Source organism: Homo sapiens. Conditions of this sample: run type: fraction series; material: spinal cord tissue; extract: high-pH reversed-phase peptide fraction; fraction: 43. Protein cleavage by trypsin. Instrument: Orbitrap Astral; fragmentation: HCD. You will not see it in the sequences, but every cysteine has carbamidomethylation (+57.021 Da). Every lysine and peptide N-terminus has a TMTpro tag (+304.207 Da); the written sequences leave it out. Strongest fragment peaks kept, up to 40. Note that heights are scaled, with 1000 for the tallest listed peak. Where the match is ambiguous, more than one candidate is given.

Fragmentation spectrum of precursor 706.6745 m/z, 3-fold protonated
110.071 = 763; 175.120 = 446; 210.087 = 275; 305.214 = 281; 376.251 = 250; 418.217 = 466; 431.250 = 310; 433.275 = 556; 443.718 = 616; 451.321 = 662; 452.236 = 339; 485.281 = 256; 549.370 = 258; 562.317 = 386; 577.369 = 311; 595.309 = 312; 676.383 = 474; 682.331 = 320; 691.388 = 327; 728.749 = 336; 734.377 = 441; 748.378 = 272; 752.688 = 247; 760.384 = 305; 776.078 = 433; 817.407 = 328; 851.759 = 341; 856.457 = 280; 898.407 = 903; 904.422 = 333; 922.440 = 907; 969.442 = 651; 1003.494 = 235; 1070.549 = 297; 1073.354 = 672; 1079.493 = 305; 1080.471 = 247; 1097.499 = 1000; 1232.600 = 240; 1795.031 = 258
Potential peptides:
  GAEDGTSVQASESCLFR, almost certain, 99%
Mods: only the fixed ones
Molecular formula: C81[13C]7H141N23[15N]2O33S
Monoisotopic mass: 2117.0020 Da
Mass error: -0.1 ppm
Bond coverage: 10 of 16
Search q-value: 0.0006
Neutral mass: 2117.002 Da
Residues whose order the peaks leave open: G1-A2, D4-G5, T6-S7, S11-E12, C14-F16
Interpreted peaks:
y1 +R 175.120
y4 +CLF 595.309
y5 +S 682.331
y7 +SE 898.407
y8 +A 969.442
y9 +Q 1097.499
b2 +GA 433.275
b3 +E 562.317
b5 +DG 734.377
b7 +TS 922.440
y9-H2O 1079.493
y9-NH3 1080.471
b6-H2O 817.407
b7-H2O 904.422
b8-H2O 1003.494
whole tag 305.214